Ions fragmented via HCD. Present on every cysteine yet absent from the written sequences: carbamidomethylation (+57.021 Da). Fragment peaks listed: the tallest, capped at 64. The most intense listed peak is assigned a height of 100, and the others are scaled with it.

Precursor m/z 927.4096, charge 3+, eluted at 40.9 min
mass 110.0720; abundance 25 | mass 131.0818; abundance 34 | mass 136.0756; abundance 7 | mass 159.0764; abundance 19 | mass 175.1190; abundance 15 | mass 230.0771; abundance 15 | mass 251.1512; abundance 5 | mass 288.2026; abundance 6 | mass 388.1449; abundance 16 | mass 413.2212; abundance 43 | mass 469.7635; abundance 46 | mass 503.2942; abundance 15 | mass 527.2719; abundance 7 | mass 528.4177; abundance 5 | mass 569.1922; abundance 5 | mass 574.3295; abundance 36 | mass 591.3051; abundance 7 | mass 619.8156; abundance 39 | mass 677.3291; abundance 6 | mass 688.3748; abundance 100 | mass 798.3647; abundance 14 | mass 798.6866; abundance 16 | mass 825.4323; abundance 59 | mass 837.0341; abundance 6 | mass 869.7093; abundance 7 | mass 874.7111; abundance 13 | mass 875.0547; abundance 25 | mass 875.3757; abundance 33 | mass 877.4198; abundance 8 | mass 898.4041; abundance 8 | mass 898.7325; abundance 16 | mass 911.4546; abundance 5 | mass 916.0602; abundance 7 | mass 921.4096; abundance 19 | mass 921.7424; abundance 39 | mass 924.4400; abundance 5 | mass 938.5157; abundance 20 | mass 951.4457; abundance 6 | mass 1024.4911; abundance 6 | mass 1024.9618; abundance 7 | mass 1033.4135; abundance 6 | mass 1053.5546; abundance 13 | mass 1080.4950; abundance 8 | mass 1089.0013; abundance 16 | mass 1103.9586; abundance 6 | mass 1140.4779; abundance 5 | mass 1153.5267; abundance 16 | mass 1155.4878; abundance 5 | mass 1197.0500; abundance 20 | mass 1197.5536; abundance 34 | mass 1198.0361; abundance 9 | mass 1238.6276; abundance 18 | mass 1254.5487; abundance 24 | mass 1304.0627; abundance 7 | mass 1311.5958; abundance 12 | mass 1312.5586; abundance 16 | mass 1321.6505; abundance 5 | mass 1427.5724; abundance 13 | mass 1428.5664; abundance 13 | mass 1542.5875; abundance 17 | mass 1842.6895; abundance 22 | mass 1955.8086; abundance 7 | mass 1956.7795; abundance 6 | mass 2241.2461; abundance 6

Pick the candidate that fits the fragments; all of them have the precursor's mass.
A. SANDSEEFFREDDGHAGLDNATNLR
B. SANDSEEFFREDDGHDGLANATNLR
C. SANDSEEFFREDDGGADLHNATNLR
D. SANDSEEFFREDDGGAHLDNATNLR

C, peptide SANDSEEFFREDDGGADLHNATNLR.

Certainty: very high
Annotation: Imm-H = 110.07; a2+ = 131.08; b2+ = 159.08; y1+ = 175.12; int. ND = 230.08; int. LH = 251.15; y2+ = 288.20; b4+ = 388.14; y7++ = 413.22; y8++ = 469.76; y4+ = 503.29; y9++ = 527.27; y5+ = 574.33; y11++ = 591.31; y12++ = 619.82; y13++ = 677.33; y6+ = 688.37; y7+ = 825.43; y16++ = 877.42; y24+++ = 898.40; y24+++ isotope = 898.73; p-H2O+++ = 921.41; p-NH3+++ = 921.74; y8+ = 938.52; y18++ = 1024.49; y9+ = 1053.55; y19-NH3++ = 1080.50; y19++ = 1089.00; b20++ = 1103.96; y20++ = 1153.53; y21++ = 1197.05; y21++ isotope = 1197.55; y12+ = 1238.63; y22++ = 1254.55; y23++ = 1311.60; b11+ = 1312.56; b12+ = 1427.57; b12+ isotope = 1428.57; b13+ = 1542.59; b17+ = 1842.69; b18+ = 1955.81